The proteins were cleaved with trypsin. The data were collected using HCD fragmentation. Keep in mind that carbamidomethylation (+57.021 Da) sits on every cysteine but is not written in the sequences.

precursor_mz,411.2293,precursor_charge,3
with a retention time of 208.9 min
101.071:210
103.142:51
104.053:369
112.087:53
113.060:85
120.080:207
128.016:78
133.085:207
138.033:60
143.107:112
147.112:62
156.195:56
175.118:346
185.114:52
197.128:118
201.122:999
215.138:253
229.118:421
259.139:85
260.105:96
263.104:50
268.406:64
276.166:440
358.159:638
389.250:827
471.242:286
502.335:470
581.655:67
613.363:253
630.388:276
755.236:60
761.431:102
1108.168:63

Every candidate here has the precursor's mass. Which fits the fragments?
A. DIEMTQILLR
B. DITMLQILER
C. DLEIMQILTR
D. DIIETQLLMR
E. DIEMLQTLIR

DLEIMQILTR, option C.

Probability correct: 0.99
Peak assignments:
101.071 imm. Q
104.053 imm. M
112.087 imm. R-NH3
175.118 y1
197.128 int(LT-H2O)
201.122 a2
215.138 int(LT)
229.118 b2
259.139 y2-NH3
260.105 int(MQ)
276.166 y2
358.159 b3
389.250 y3
471.242 b4
502.335 y4
613.363 y5-NH3
630.388 y5
761.431 y6